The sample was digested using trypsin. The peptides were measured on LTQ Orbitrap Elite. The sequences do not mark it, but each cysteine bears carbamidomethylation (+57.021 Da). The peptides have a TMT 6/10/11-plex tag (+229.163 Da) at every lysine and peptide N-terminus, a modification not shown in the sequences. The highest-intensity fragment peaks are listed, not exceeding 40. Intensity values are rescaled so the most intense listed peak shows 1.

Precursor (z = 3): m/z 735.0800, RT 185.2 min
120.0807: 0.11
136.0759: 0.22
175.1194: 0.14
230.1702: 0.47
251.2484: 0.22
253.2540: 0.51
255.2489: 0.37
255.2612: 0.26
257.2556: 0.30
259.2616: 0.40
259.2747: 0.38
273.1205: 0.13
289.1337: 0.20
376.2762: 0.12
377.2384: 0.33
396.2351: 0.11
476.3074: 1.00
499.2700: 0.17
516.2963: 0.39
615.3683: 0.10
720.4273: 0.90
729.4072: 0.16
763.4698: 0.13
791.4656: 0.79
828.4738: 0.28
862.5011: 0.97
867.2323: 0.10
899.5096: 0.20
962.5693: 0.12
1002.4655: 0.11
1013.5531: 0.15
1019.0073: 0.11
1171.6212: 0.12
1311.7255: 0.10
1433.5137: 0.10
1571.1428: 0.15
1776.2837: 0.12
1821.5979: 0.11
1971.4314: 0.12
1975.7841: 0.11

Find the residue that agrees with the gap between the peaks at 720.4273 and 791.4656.
Between the peaks lies a gap of 71.0383, matching alanine (A), for which the residue mass is 71.0371.

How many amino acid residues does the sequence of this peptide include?
Residues: 19.

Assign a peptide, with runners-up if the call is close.
FVPFAAVAASNAVNVPLMR
P(correct): 99%

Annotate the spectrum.
  175.1194 y1
  516.2963 y4
  615.3683 y5
  729.4072 y6
  828.4738 y7
  899.5096 y8
  1013.5531 y9
  1171.6212 y11
  377.2384 b1
  476.3074 b2
  720.4273 b4
  791.4656 b5
  862.5011 b6
  289.1337 y2-NH3
  499.2700 y4-NH3
  763.4698 a5
  273.1205 int. ASN
  120.0807 F immonium
  230.1702 intact tag